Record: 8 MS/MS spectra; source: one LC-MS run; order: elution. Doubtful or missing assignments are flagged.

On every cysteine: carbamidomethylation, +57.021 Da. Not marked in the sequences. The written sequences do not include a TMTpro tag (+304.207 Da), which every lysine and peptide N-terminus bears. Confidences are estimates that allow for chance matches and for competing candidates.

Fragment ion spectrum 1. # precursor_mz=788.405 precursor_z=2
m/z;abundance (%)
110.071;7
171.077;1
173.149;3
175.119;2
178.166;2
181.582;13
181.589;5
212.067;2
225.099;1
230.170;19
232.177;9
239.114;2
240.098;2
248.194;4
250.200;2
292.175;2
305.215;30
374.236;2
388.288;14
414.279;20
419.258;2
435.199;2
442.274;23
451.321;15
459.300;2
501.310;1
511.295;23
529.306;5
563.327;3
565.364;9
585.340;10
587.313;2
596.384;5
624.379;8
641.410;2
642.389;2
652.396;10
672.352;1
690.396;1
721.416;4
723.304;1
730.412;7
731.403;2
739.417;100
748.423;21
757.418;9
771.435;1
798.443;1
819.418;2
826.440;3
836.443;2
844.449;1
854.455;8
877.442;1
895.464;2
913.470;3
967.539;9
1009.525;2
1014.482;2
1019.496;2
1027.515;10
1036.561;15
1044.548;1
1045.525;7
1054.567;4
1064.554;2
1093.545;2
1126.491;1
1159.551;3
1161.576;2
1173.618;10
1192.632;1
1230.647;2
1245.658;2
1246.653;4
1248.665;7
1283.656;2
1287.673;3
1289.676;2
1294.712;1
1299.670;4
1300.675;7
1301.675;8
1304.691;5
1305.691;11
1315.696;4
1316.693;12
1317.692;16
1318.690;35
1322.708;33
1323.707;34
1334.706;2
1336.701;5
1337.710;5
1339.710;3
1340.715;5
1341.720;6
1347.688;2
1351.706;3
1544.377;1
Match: HSLDS(+79.97)SNK (confidence 55%) or HS(+79.97)LDSSNK (confidence 30%) or HSLDSS(+79.97)NK (confidence 10%)
These differ only in where the modification sits.
Taxon: Plasmodium falciparum; Neutral mass: 1574.795 Da
Identified fragments, assuming the first:
prec-H3PO4^2 739.417
tag ion 305.215
b2-H2O 511.295
b1 442.274
a1 414.279
y1 451.321
y7-H3PO4 1036.561
b7-H3PO4 1027.515
y3 652.396
b4 757.418
y2 565.364
b3-H2O 624.379
immonium H 110.071
b2 529.306
y4-H3PO4 721.416
b5-H3PO4 826.440
b6-H3PO4 913.470
b3 642.389
y5-H3PO4 836.443
a2 501.310

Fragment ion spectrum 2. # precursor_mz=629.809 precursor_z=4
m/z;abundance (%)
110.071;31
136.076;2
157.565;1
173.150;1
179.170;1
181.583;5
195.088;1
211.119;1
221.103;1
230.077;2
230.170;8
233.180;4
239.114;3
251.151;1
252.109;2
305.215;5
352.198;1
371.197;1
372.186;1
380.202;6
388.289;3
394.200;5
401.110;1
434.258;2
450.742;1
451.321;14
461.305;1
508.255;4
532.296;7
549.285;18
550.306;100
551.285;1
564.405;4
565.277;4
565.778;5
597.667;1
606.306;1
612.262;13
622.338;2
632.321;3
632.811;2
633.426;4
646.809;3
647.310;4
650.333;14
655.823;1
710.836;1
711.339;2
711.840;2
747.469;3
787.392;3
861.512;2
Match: EDTHLDNYQHNNS(+79.97)IK (confidence 99%)
Elemental formula: C92[13C]14H165N26[15N]4O38P; Theoretical neutral mass: 2515.1990 Da; Taxon: Plasmodium falciparum; Neutral mass: 2515.207 Da
Identified fragments:
immonium H 110.071
b2 549.285
y1 451.321
b3 650.333
b7^2 iso1 565.778
b4^2 394.200
tag ion 305.215
b7^2 565.277
y3-H3PO4 633.426
b6^2 508.255
y2 564.405
b8^2 iso1 647.310
y4-H3PO4 747.469
b3-H2O 632.321
b4 787.392
b8^2 646.809
b1 434.258
a3 622.338
immonium Y 136.076
y5-H3PO4 861.512
b5^2 450.742
b9^2 710.836
internal THL 352.198

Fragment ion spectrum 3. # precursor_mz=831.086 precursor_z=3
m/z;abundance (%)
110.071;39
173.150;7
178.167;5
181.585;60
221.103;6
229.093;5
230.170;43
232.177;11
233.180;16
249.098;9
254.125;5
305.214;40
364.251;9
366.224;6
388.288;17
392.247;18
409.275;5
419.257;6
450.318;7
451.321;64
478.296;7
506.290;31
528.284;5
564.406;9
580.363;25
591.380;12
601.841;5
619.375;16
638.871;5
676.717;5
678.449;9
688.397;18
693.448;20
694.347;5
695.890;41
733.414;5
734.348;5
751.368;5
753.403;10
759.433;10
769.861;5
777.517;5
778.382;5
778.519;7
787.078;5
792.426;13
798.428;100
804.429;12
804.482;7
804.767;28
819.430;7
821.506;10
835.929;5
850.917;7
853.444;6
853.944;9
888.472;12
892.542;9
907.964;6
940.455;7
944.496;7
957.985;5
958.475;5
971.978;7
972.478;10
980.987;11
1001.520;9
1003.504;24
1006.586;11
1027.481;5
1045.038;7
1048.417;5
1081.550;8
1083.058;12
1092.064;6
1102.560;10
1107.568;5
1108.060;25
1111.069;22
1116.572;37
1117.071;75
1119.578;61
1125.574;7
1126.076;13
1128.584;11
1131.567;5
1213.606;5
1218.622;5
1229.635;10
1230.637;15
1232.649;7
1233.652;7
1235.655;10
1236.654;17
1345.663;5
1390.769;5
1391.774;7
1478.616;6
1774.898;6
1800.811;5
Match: SNIS(+79.97)AEDNNRNAQLEK (confidence 99%)
Elemental formula: C87[13C]14H170N27[15N]4O39P; Theoretical neutral mass: 2490.2361 Da; Taxon: Plasmodium falciparum; Neutral mass: 2490.236 Da
Identified fragments:
prec-H3PO4^3 798.428
y1 451.321
y9^2 695.890
tag ion 305.214
b2 506.290
y2 580.363
b7-H3PO4 1003.504
y3 693.448
b4-H3PO4 688.397
b1 392.247
b3 619.375
a3 591.380
b6-H3PO4 888.472
y6 1006.586
y4 821.506
b5-H3PO4 759.433
b15-H3PO4^2 iso1 972.478
y10^2 753.403
y5 892.542
y15-H3PO4^2 1001.520
y12^2 iso1 853.944
a1 364.251
y9 iso1 1391.774
y14-H3PO4^2 944.496
b13-H3PO4^2 850.917
a2 478.296
b15-H3PO4^2 971.978
y4-NH3 804.482
y13-H3PO4 1774.898
y12^2 853.444
b11-H3PO4^2 751.368
y8^2 638.871
b10-H3PO4^2 694.347
y9 1390.769

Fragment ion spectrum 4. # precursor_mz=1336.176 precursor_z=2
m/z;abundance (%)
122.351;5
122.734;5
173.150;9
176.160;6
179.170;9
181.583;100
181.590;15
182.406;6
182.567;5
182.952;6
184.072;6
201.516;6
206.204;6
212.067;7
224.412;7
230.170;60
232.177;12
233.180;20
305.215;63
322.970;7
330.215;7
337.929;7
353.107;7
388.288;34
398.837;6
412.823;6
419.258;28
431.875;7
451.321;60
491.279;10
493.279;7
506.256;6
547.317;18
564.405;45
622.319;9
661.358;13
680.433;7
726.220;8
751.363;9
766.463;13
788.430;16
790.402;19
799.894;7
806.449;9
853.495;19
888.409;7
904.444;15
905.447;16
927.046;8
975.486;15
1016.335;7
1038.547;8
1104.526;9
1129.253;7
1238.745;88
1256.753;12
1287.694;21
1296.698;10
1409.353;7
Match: NQNENAEKS(+79.97)DSSDLK (confidence 98%)
Elemental formula: C89[13C]21H183N24[15N]6O43P; Theoretical neutral mass: 2670.3320 Da; Taxon: Plasmodium falciparum; Neutral mass: 2670.337 Da
Identified fragments:
tag ion 305.215
y1 451.321
y2 564.405
b1 419.258
b4 790.402
y5 853.495
b2 547.317
b5 iso1 905.447
b6 975.486
b5 904.444
b3 661.358
y4 766.463
b7 1104.526

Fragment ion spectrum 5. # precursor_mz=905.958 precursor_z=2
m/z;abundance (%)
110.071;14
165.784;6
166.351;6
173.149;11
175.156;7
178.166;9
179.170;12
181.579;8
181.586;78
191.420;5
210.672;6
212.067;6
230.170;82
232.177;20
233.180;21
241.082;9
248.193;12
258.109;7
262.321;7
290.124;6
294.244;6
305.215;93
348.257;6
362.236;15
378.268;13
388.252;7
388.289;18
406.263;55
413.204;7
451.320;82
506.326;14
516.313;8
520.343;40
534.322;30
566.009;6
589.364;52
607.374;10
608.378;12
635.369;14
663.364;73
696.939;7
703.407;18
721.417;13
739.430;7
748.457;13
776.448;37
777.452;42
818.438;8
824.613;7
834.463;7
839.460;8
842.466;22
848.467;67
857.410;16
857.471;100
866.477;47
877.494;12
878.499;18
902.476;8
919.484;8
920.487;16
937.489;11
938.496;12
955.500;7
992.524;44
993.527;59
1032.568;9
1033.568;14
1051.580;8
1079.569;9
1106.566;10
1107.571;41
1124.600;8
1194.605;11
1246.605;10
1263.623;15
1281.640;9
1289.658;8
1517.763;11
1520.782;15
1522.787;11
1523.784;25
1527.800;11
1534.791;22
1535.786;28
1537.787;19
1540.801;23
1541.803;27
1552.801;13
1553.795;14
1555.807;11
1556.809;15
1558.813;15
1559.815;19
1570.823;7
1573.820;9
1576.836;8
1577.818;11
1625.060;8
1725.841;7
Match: TQELTDNSS(+79.97)K (confidence 95%)
Elemental formula: C60[13C]14H126N15[15N]4O30P; Theoretical neutral mass: 1809.9007 Da; Taxon: Plasmodium falciparum; Neutral mass: 1809.901 Da
Identified fragments:
tag ion 305.215
y1 451.320
b3 663.364
b1 406.263
b6 992.524
y2-H3PO4 520.343
b4 776.448
b2 534.322
a3 635.369
a2 506.326
y4-H3PO4 721.417
a4 748.457
a1 378.268
b5 877.494
y6-H3PO4 iso1 938.496
y6-H3PO4 937.489
y3-H3PO4 607.374
b7 1106.566
b2-H2O 516.313

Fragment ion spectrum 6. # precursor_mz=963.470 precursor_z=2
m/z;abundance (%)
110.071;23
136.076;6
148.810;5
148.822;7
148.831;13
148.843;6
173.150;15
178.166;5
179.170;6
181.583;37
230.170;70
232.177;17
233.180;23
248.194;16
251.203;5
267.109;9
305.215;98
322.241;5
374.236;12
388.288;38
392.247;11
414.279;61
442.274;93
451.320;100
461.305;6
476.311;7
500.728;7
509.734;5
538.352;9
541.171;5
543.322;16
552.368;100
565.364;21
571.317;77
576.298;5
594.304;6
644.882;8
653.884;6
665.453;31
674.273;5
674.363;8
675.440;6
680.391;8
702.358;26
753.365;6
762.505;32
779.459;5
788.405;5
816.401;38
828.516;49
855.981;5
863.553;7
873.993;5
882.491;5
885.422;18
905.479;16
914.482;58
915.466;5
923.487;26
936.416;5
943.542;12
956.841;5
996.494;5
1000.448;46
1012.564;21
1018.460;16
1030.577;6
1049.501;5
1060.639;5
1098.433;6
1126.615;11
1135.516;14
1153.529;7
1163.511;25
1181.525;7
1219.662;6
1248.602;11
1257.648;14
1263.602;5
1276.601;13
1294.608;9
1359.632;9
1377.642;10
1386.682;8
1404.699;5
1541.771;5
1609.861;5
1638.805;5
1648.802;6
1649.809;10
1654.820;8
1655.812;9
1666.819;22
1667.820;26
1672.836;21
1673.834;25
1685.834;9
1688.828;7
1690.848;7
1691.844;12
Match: HEMNS(+79.97)DYITK (confidence 99%)
Elemental formula: C68[13C]14H131N16[15N]4O28PS; Theoretical neutral mass: 1924.9251 Da; Taxon: Plasmodium falciparum; Neutral mass: 1924.925 Da
Identified fragments:
y1 451.320
y2 552.368
tag ion 305.215
b1 442.274
b2 571.317
a1 414.279
prec-H3PO4^2 914.482
y4 828.516
b6-H3PO4 1000.448
b4 816.401
y3 665.453
b3 702.358
b7-H3PO4 1163.511
immonium H 110.071
y6-H3PO4 1012.564
b5-H3PO4 885.422
a2 543.322
y8-H3PO4 1257.648
b8-H3PO4 1276.601
y5 943.542
y7-H3PO4 1126.615
b9-H3PO4 1377.642
y9-H3PO4 1386.682
a3 674.363
b6-H3PO4^2 500.728
b6 1098.433
immonium Y 136.076
a4 788.405

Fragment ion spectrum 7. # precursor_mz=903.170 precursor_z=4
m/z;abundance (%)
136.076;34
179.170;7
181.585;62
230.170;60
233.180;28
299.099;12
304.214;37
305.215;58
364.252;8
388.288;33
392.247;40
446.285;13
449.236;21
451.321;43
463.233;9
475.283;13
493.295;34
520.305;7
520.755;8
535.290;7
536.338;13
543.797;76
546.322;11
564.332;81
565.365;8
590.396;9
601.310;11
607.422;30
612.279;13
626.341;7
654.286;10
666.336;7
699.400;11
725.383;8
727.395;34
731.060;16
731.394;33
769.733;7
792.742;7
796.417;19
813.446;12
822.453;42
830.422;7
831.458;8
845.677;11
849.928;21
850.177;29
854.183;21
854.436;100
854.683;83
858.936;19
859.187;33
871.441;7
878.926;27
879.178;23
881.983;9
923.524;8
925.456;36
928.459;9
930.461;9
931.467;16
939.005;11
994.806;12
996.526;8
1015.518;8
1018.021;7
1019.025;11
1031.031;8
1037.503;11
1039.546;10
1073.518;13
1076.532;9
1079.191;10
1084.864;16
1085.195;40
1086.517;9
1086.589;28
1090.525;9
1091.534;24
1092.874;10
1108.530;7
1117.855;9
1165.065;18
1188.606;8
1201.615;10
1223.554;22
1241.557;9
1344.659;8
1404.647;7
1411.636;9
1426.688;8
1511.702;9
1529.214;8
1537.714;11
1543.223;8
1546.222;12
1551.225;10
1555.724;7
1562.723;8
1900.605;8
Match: STAYS(+79.97)ENS(+79.97)DISNNKEDYNSDRK (confidence 55%) or STAYS(+79.97)ENSDIS(+79.97)NNKEDYNSDRK (confidence 45%)
These differ only in where the modification sits.
Taxon: Plasmodium falciparum; Neutral mass: 3608.651 Da
Identified fragments, assuming the first:
b3 564.332
y6^2 543.797
tag ion 305.215
y1 451.321
b1 392.247
y2^2 304.214
b6-H3PO4 925.456
immonium Y 136.076
b4 727.395
b2 493.295
y13^3 iso1 731.394
y2 607.422
y6 1086.589
b5-H3PO4 796.417
y13^3 731.060
b2-H2O 475.283
a3 536.338
y10^2 939.005
y7^2 601.310
a4 699.400
b3-H2O 546.322
y12^2 1039.546
y7 1201.615
y2-NH3 590.396
y9^2 881.983
y5 923.524
a1 364.252
y12-NH3^2 1031.031
y10^3 626.341

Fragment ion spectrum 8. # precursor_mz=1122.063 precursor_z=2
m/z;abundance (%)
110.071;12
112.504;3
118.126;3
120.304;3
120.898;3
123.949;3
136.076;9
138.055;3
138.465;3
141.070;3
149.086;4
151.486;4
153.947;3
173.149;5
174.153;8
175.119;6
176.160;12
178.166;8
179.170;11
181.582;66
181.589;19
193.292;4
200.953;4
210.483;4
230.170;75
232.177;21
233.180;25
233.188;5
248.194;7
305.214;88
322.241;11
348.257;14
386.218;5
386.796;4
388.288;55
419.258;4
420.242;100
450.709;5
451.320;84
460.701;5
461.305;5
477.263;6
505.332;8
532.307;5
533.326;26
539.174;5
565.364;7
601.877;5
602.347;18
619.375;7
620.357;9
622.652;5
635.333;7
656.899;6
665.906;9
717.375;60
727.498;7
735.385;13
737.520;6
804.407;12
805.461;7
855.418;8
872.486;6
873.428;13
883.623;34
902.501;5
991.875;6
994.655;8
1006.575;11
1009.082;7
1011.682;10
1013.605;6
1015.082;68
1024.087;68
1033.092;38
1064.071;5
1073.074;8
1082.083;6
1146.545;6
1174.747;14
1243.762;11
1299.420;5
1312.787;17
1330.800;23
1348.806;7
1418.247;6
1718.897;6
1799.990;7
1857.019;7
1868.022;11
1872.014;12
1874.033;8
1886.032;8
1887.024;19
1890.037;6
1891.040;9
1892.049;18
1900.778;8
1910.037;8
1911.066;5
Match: DLS(+79.97)DSS(+79.97)YQKK (confidence 50%) or DLSDS(+79.97)S(+79.97)YQKK (confidence 45%)
These differ only in where the modification sits.
Taxon: Plasmodium falciparum; Neutral mass: 2242.111 Da
Identified fragments, assuming the first:
b1 420.242
tag ion 305.214
y1 451.320
b4-H3PO4 717.375
y2 883.623
b2 533.326
y6-H3PO4 1330.800
b3-H3PO4 602.347
y4 1174.747
b5-H3PO4 804.407
y5-H3PO4 1243.762
y3 1011.682
immonium Y 136.076
y6-H3PO4^2 665.906
a2 505.332
y3-NH3 994.655
prec-H3PO4^2 1073.074

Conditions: Taxon: Plasmodium falciparum 3D7. Recorded for this sample: strain: 3D7; material: schizonts; treatment: compound 2 for 2 h then washout for 15 min; extract: phosphopeptides (SMOAC TiO2 and Fe-NTA), high pH reversed-phase fraction; tmt mix: PKG-GFP control, pkg T695A and pkg T695E lines (rapamycin treated), 3 biological x 2 technical replicates; fraction: 4. The sample was digested using trypsin. Acquired on Orbitrap Eclipse with HCD.